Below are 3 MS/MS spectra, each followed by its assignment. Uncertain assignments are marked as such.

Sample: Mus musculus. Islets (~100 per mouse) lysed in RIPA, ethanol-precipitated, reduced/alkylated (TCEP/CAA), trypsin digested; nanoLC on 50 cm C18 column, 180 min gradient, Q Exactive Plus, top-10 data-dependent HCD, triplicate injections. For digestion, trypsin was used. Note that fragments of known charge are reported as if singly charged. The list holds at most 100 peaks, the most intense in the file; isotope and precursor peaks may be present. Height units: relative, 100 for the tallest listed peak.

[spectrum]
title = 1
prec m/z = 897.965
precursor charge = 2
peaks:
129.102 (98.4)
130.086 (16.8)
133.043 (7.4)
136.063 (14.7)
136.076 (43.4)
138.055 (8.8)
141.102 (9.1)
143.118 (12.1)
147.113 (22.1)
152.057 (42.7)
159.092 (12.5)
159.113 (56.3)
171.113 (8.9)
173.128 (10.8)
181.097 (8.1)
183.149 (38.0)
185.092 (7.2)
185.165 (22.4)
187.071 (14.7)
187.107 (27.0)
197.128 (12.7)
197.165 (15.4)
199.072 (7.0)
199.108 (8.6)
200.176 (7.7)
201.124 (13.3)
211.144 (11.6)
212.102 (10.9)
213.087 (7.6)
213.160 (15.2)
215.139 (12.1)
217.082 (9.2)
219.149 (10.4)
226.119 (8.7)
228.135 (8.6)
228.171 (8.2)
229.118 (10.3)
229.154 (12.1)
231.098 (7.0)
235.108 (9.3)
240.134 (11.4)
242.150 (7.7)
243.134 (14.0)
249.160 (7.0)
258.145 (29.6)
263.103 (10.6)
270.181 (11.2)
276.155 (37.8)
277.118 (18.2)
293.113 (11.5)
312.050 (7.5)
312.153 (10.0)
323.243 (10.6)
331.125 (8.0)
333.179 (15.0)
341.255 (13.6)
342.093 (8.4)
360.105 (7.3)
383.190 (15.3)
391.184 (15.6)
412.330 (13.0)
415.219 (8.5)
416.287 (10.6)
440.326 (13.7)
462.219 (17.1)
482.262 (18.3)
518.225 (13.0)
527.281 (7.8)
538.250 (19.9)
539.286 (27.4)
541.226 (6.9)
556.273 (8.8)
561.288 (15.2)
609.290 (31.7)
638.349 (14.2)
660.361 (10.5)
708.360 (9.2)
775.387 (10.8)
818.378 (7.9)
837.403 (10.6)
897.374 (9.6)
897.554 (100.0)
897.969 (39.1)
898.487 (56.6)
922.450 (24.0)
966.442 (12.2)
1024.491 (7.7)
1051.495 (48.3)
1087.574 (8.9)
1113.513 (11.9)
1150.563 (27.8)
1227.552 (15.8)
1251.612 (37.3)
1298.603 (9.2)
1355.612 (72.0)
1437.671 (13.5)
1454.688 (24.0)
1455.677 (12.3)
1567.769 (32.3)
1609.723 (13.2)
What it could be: {"KVLVGANFEEVAFDEK": "very strong, 99%"}
Formula: C82H127N19O26
Intensity explained: 35%
Precursor neutral mass: 1793.915 Da
Termini: one end was not made by the enzyme
Order not fixed by the main ion series: K1-V2
Matched peaks: 129.10: y1-H2O, 1355.61: y12, 897.97: prec++, 276.16: y2, 1567.77: y14, 609.29: y5, 258.15: y2-H2O, 1454.69: y13, 147.11: y1, 538.25: y4, 130.09: y1-NH3, 1227.55: y10, 391.18: y3, 440.33: b4, 341.26: b3, 1437.67: y13-NH3, 412.33: a4, 966.44: y8, 1113.51: y9, 211.14: b2-NH3, 270.18: LVG internal, 775.39: y14-H2O++, 323.24: b3-H2O, 837.40: y7, 708.36: y6, 1298.60: y11, 1087.57: b10, 228.14: VGA internal, 228.17: b2, 200.18: a2

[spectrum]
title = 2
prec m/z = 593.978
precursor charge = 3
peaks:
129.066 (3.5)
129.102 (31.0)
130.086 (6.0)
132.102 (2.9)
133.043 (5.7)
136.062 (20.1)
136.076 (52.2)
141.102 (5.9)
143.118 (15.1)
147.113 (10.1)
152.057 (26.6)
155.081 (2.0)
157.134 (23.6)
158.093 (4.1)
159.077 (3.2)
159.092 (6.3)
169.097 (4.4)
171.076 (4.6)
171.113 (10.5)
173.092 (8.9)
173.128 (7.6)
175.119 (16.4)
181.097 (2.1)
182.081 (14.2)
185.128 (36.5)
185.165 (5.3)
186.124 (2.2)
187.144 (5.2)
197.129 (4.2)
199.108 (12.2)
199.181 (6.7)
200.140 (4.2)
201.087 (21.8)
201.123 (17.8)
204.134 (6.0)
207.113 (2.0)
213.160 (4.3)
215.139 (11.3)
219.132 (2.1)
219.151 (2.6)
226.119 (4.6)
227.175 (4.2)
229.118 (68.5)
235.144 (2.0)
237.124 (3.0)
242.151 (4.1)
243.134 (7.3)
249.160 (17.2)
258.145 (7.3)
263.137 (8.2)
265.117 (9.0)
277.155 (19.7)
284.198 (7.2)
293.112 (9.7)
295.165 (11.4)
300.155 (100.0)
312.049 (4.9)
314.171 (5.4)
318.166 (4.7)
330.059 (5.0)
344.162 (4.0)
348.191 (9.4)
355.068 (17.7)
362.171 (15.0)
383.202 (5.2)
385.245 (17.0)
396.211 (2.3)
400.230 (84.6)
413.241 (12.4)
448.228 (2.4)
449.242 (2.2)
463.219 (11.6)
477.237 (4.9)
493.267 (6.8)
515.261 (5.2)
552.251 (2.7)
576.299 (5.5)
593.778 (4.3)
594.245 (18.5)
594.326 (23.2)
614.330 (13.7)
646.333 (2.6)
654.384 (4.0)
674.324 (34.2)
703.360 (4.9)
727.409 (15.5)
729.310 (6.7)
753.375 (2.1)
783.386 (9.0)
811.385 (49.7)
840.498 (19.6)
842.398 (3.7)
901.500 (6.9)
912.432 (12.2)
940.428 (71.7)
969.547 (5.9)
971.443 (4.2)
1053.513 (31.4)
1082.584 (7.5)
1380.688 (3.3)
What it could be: {"(cam)-SRFPEHELIVDPQR": "weak, 60%", "something unlisted": "weak, 40%"}
Precursor neutral mass: 1778.912 Da
Matched peaks: 400.23: y3, 940.43: b7, 811.39: b6, 674.32: b5, 1053.51: b8, 840.50: y7, 175.12: y1, 727.41: y6, 614.33: y5, 912.43: a7, 783.39: a6, 969.55: y8, 383.20: y3-NH3, 515.26: y4, 158.09: y1-NH3, 1380.69: b11, 646.33: a5, 448.23: b3

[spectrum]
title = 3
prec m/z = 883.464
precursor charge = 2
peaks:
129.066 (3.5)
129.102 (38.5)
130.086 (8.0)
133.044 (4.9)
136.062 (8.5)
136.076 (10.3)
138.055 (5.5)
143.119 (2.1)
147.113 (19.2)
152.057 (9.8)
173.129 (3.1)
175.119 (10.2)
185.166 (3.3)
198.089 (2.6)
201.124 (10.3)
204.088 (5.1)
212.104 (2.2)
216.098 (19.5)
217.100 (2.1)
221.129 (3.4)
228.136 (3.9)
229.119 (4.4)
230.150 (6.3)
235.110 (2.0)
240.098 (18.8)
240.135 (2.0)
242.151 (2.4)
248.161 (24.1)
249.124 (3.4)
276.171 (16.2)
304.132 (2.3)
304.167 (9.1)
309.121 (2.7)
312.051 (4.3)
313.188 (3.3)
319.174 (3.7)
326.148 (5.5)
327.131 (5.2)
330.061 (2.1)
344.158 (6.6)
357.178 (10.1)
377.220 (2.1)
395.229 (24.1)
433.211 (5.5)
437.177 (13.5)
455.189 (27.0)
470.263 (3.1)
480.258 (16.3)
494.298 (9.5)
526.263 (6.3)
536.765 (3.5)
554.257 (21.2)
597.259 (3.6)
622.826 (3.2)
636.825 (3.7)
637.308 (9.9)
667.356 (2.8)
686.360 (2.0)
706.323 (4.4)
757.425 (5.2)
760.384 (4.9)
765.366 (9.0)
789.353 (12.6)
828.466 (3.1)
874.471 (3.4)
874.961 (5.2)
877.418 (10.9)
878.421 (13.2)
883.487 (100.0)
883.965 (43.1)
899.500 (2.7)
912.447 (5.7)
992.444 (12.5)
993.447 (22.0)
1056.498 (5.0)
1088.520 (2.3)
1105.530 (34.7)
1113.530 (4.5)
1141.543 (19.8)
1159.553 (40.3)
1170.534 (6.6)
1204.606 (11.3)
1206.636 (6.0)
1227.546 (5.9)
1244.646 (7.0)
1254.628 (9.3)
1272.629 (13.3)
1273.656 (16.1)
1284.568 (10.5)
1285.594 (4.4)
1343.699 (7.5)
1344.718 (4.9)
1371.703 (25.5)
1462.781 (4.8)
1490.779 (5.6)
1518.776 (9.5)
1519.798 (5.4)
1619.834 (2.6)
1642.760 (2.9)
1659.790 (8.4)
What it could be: {"(cam)-VFEGNRPTNSIVFTK": "weak, 55%", "something unlisted": "weak, 45%"}
Precursor neutral mass: 1764.913 Da
Matched peaks: 1159.55: b10, 129.10: a1, 1371.70: b12, 395.23: y3, 248.16: y2, 1141.54: b10-H2O, 147.11: y1, 276.17: a2, 1272.63: b11, 1518.78: b13, 494.30: y4, 1254.63: b11-H2O, 304.17: b2, 130.09: y1-NH3, 1244.65: a11, 230.15: y2-H2O, 1490.78: a13, 433.21: b3, 874.96: prec-NH3++, 760.38: b6, 1462.78: y13, 636.83: b11++, 536.77: b9++, 874.47: prec-H2O++, 667.36: y12++, 1619.83: b14, 377.22: y3-H2O, 686.36: b12++